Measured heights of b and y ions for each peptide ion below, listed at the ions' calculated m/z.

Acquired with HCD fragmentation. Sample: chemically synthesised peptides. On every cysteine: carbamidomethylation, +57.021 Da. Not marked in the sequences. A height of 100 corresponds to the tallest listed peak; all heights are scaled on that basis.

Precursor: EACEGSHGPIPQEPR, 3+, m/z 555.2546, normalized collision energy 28
175.119 : 2% [y1]
201.087 : 4% [b2]
272.172 : 24% [y2]
313.666 : 58% [y5^2+]
361.118 : 2% [b3]
401.214 : 5% [y3]
515.775 : 9% [y9^2+]
529.273 : 13% [y4]
559.291 : 4% [y10^2+]
587.802 : 35% [y11^2+]
626.326 : 100% [y5]
652.323 : 29% [y12^2+]
732.338 : 34% [y13^2+]
767.857 : 7% [y14^2+]
828.294 : 1% [b8]
836.462 : 8% [y7]
893.484 : 13% [y8]
1038.431 : 3% [b10]

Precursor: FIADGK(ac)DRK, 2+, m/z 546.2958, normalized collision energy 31
147.113 : 2% [y1]
261.160 : 22% [b2]
303.214 : 8% [y2]
323.188 : 5% [y5^2+]
332.197 : 3% [b3]
380.701 : 4% [y6^2+]
416.220 : 23% [y7^2+]
418.241 : 3% [y3]
447.224 : 2% [b4]
472.762 : 14% [y8^2+]
588.346 : 2% [y4]
645.368 : 26% [y5]
760.395 : 21% [y6]
789.378 : 1% [b7]
831.432 : 100% [y7]
944.516 : 4% [y8]

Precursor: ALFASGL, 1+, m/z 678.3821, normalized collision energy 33
132.102 : 8% [y1]
185.128 : 44% [b2]
189.123 : 17% [y2]
276.155 : 25% [y3]
332.197 : 100% [b3]
347.193 : 13% [y4]
403.234 : 19% [b4]
490.266 : 5% [b5]
494.261 : 7% [y5]
547.287 : 2% [b6]

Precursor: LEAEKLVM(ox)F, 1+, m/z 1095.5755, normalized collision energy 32
243.134 : 27% [b2]
313.122 : 7% [y2]
314.171 : 22% [b3]
412.190 : 5% [y3]
443.214 : 41% [b4]
571.309 : 33% [b5]
653.369 : 17% [y5]
684.393 : 100% [b6]
782.412 : 7% [y6]
783.461 : 71% [b7]
853.449 : 5% [y7]
930.496 : 13% [b8]

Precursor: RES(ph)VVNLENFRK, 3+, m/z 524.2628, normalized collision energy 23
147.113 : 15% [y1]
282.666 : 26% [y4^2+]
286.151 : 20% [b2]
303.214 : 5% [y2]
326.147 : 10% [b5^2+]
347.188 : 20% [y5^2+]
383.168 : 16% [b6^2+]
403.730 : 36% [y6^2+]
439.710 : 21% [b7^2+]
450.282 : 18% [y3]
453.149 : 5% [b3]
460.751 : 72% [y7^2+]
504.232 : 9% [b8^2+]
510.285 : 12% [y8^2+]
552.218 : 24% [b4]
559.819 : 35% [y9^2+]
564.325 : 100% [y4]
643.319 : 13% [y10^2+]
651.286 : 74% [b5]
693.368 : 94% [y5]
712.838 : 27% [b11^2+]
765.329 : 98% [b6]
806.452 : 29% [y6]
878.413 : 21% [b7]
920.495 : 26% [y7]
1007.456 : 8% [b8]

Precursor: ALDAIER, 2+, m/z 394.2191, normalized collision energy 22
175.119 : 3% [y1]
185.128 : 26% [b2]
300.155 : 8% [b3]
304.162 : 3% [y2]
358.701 : 4% [y6^2+]
371.193 : 2% [b4]
417.246 : 7% [y3]
488.283 : 16% [y4]
603.310 : 100% [y5]
716.394 : 4% [y6]